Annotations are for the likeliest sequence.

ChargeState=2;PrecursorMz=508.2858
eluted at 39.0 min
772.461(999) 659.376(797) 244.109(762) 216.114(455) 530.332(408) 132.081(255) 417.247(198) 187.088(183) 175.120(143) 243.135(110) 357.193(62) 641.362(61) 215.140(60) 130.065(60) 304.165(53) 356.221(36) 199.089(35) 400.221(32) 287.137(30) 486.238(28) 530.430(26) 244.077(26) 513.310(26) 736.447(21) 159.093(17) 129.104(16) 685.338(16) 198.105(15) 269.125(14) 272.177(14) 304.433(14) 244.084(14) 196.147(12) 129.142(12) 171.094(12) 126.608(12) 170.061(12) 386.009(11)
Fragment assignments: 175.120 [y1] | 304.165 [y2] | 417.247 [y3] | 530.332 [y4] | 659.376 [y5] | 772.461 [y6] | 244.109 [b2] | 357.193 [b3] | 486.238 [b4] | 287.137 [y2-NH3] | 400.221 [y3-NH3] | 513.310 [y4-NH3] | 641.362 [y5-H2O] | 216.114 [a2] | 215.140 [int LE-CO] | 243.135 [int LE] | 356.221 [int LEI] | 159.093 [imm W]
Best hit: GWLEIIER
Conf.: 99%
Elemental formula: C47H74N12O13
Calculated monoisotopic mass: 1014.5498 Da
Precursor error: +7.1 ppm
Share of listed intensity explained: 85%
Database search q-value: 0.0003
Protein match: Radical SAM protein (C3Y92_18790, A0A4V0YRB0)
Protein positions: 127-134
Measured neutral mass: 1014.557 Da

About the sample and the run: Sample conditions: material: cells; genotype: wild type; treatment: electron donor: methanol; dose: 20 mM; medium: sulfate basal medium with cobalt and vitamin B12; time: mid-exponential phase. Peptides were produced with trypsin as the protease. The fragmentation method was HCD, and the measurements were made on Orbitrap Exploris 480.